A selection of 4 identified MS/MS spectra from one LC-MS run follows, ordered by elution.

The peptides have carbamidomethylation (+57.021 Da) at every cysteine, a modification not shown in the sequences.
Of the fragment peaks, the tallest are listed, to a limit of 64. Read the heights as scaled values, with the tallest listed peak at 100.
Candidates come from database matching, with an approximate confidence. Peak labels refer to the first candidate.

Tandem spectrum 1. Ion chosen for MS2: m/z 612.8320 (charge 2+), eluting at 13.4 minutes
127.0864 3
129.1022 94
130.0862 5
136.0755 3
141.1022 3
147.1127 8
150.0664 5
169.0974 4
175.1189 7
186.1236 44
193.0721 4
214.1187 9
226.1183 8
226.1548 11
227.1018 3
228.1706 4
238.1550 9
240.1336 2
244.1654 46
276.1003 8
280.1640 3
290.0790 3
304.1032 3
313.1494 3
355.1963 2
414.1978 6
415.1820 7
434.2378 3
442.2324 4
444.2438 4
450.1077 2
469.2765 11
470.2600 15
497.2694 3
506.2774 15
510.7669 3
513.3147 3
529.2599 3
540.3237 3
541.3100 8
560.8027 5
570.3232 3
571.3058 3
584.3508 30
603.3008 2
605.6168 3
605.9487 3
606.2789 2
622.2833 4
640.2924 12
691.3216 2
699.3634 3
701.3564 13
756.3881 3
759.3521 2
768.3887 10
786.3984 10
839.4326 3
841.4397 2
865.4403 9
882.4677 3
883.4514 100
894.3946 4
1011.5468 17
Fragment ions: [(147.1127, "y1 +K"), (244.1654, "y2 +P"), (469.2765, "y4 +PQ"), (570.3232, "y5 +T"), (699.3634, "y6 +Q[Deamidated]"), (786.3984, "y7 +S"), (883.4514, "y8 +P"), (442.2324, "y8++"), (1011.5468, "y9 +K"), (506.2774, "y9++"), (214.1187, "b2 +NV"), (756.3881, "b7"), (129.1022, "y1-H2O"), (130.0862, "y1-NH3"), (226.1548, "y2-H2O"), (355.1963, "y3-NH3"), (768.3887, "y7-H2O"), (865.4403, "y8-H2O"), (497.2694, "y9-H2O++"), (186.1236, "a2"), (226.1183, "int(PQ)"), (228.1706, "int(VK)"), (415.1820, "int(PSQ[Deamidated]T)"), (640.2924, "int(PSQ[Deamidated]TPQ)")]
First choice: NVKPSQ[Deamidated]TPQPK
Match confidence: very likely
Close rivals: NVKPSQTPQ[Deamidated]PK (long shot)

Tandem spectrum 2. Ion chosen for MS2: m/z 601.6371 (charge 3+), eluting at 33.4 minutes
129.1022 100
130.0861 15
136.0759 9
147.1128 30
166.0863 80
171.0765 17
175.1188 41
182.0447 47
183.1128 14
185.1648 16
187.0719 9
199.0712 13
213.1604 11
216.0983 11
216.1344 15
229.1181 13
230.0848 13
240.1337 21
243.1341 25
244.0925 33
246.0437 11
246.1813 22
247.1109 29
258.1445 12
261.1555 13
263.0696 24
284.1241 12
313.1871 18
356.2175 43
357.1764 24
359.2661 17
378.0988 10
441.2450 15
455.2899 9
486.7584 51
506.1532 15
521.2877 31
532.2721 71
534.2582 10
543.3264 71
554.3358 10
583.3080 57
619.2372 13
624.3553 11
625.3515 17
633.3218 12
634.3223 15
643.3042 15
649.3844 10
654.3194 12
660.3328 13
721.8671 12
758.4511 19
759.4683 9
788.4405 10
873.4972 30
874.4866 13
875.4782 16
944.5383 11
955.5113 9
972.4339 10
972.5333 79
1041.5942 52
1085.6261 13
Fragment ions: [(147.1128, "y1 +K"), (261.1555, "y2 +N"), (532.2721, "y5 +PSS"), (660.3328, "y6 +Q"), (486.7584, "y9++ +PSK"), (649.3844, "y12++ +LVL"), (263.0696, "b2 +DM[Oxidation]"), (378.0988, "b3 +D"), (506.1532, "b4 +Q"), (619.2372, "b5 +L"), (129.1022, "y1-H2O"), (130.0861, "y1-NH3"), (166.0863, "y3-NH3++"), (643.3042, "y6-NH3"), (199.0712, "b2-CH4SO"), (313.1871, "int(PSK)"), (357.1764, "int(DQL)"), (441.2450, "int(PSKQ)")]
First choice: DM[Oxidation]DQLVLPSKQPSSNK
Match confidence: near certain

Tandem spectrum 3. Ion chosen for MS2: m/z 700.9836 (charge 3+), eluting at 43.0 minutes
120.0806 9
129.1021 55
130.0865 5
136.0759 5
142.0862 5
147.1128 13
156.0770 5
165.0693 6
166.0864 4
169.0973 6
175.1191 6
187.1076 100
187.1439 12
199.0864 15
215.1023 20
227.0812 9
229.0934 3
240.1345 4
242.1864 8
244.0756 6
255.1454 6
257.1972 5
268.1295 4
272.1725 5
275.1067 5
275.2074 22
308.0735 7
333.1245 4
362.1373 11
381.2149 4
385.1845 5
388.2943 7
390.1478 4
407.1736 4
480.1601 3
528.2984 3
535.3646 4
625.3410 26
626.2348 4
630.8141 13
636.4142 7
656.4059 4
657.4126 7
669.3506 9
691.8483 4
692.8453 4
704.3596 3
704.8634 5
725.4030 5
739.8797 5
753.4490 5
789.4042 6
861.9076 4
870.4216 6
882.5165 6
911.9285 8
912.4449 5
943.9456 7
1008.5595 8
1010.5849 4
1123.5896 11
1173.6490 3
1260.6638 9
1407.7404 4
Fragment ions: [(147.1128, "y1 +K"), (275.2074, "y2 +K"), (388.2943, "y3 +L"), (535.3646, "y4 +F"), (636.4142, "y5 +T"), (1008.5595, "y8 +NEE"), (1123.5896, "y9 +D"), (630.8141, "y10++ +H"), (704.3596, "y11++ +F"), (739.8797, "y12++ +A"), (870.4216, "y14++ +CT"), (943.9456, "y15++ +M[Oxidation]"), (215.1023, "b2 +DV"), (362.1373, "b3 +M[Oxidation]"), (129.1021, "y1-H2O"), (130.0865, "y1-NH3"), (257.1972, "y2-H2O"), (861.9076, "y14-NH3++"), (911.9285, "y15-CH4SO++"), (187.1076, "a2"), (333.1245, "int(CTA)"), (480.1601, "int(M[Oxidation]CTA)"), (120.0806, "immonium F"), (704.8634, "y11++ 13C")]
First choice: DVM[Oxidation]CTAFHDNEETFLKK
Match confidence: near certain

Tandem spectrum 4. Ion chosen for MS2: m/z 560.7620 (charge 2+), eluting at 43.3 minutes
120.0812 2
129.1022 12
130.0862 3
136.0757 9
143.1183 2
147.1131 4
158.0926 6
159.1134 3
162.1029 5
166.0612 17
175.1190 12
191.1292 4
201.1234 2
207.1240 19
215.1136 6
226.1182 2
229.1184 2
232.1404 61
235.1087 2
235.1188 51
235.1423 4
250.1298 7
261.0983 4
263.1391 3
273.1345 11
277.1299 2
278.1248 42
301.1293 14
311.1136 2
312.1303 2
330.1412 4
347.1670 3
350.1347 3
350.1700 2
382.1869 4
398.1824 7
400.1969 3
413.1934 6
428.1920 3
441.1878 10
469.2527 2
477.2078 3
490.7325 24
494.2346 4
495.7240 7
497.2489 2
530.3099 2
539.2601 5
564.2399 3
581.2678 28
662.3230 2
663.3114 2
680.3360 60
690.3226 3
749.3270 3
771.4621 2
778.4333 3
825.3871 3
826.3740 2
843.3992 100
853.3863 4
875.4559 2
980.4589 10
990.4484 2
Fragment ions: [(175.1190, "y1 +R"), (232.1404, "y2 +G"), (347.1670, "y3 +D"), (494.2346, "y4 +F"), (581.2678, "y5 +S"), (680.3360, "y6 +V"), (843.3992, "y7 +Y"), (980.4589, "y8 +H"), (490.7325, "y8++"), (278.1248, "b2 +[Carbamyl]-PH"), (441.1878, "b3 +Y"), (158.0926, "y1-NH3"), (215.1136, "y2-NH3"), (330.1412, "y3-NH3"), (477.2078, "y4-NH3"), (564.2399, "y5-NH3"), (662.3230, "y6-H2O"), (663.3114, "y6-NH3"), (825.3871, "y7-H2O"), (826.3740, "y7-NH3"), (250.1298, "a2"), (413.1934, "a3"), (235.1087, "int(SF)"), (235.1423, "int(YV-CO)"), (263.1391, "int(YV)"), (273.1345, "int(HY-CO)"), (301.1293, "int(HY)"), (350.1347, "int(SFD)"), (350.1700, "int(YVS)"), (400.1969, "int(HYV)"), (120.0812, "immonium F"), (136.0757, "immonium Y")]
First choice: [Carbamyl]-PHYVSFDGR
Match confidence: near certain

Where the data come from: Taxon: Homo sapiens. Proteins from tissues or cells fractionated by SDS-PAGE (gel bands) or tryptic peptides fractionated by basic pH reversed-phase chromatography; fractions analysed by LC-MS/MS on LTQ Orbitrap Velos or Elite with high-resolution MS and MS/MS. Conditions of this sample: clinical group: histologically normal; time: fetal; material: gut; extract: basic reversed-phase peptide fractionation; method: basic reversed-phase fractionation, LTQ Orbitrap Elite; fraction: 06. Fragmentation was carried out by HCD.